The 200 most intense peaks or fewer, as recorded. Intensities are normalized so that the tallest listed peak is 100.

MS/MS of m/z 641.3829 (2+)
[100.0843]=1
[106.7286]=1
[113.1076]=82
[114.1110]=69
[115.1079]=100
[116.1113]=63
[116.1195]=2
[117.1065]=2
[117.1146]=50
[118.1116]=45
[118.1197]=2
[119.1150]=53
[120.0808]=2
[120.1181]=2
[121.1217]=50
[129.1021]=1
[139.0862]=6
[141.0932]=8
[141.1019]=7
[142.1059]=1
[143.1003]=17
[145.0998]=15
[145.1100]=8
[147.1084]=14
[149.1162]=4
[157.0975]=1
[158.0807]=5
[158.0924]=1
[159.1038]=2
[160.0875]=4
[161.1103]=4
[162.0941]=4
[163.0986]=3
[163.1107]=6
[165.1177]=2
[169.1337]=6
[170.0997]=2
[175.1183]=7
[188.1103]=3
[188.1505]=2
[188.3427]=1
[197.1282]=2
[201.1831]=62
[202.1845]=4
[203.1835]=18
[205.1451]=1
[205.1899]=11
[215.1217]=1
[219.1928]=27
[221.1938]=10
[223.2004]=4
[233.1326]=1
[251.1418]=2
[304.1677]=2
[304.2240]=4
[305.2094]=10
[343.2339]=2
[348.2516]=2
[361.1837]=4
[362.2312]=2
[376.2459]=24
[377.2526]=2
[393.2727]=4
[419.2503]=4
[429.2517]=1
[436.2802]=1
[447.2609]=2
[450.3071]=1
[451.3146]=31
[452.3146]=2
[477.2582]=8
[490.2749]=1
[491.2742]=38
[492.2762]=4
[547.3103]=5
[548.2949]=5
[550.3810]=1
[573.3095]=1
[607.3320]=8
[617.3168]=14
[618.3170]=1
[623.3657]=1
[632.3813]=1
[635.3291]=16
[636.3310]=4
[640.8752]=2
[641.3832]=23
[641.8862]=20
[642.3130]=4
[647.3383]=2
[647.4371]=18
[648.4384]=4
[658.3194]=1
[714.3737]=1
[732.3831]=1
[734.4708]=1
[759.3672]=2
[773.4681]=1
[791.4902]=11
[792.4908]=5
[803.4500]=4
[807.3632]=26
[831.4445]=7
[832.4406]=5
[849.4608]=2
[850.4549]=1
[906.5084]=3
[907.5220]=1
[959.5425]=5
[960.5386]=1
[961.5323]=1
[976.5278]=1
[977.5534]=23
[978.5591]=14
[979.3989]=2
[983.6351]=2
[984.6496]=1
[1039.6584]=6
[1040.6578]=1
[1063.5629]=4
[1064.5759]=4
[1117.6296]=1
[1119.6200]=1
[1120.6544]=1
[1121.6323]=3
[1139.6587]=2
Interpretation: [iTRAQ8plex]-ADGSPVK[iTRAQ8plex] (confident, 99%)
Elemental formula: C42[13C]14H96N14[15N]2O17 | Theoretical neutral mass: 1280.7550 Da | Error: -2.9 ppm | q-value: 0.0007 | Precursor neutral mass: 1280.751 Da
Explained peaks:
113.11: reporter
114.11: reporter
115.11: reporter
116.11: reporter
116.12: reporter
117.11: reporter
117.11: reporter
118.11: reporter
118.12: reporter
119.12: reporter
120.12: reporter
121.12: reporter
305.21: intact tag
348.25: a1+
376.25: b1+
377.25: b1+ isotope
451.31: y1+
452.31: y1+ isotope
491.27: b2+
492.28: b2+ isotope
548.29: b3+
550.38: y2+
607.33: a4+
617.32: b4-H2O+
618.32: b4-H2O+ isotope
632.38: precursor-H2O++
635.33: b4+
636.33: b4+ isotope
641.38: precursor++
641.89: precursor++ isotope
647.44: y3+
648.44: y3+ isotope
714.37: b5-H2O+
732.38: b5+
734.47: y4+
773.47: y5-H2O+
791.49: y5+
792.49: y5+ isotope
803.45: a6+
831.44: b6+
832.44: b6+ isotope
906.51: y6+

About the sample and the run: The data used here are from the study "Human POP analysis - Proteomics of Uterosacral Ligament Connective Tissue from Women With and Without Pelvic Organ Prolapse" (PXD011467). The sample under study is from Homo sapiens. Protease: trypsin. The mass spectrometer used for acquisition was Q Exactive.